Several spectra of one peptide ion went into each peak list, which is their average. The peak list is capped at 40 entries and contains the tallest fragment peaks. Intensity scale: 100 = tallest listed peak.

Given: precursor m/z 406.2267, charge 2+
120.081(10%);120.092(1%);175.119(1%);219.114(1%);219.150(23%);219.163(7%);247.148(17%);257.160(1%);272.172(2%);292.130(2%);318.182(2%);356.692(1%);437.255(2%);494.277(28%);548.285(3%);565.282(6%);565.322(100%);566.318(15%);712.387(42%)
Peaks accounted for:
- 175.119: y1
- 437.255: y3
- 494.277: y4
- 565.322: y5
- 712.387: y6
- 356.692: y6 2+
- 247.148: b2
- 318.182: b3
- 257.160: y2-NH3
- 548.285: y5-NH3
- 219.150: a2
- 219.114: int. FA
- 292.130: int. AGY
- 120.081: imm. F
- 566.318: y5 iso1
Putative peptide: VFAGYVR
Match confidence: secure
Calculated mass: 810.4388 Da; Matched intensity: 94%; Cleavages seen: 5 of 6; Residues whose order the peaks leave open: Y5-V6

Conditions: Source organism: Zea mays. Acquired with CID fragmentation.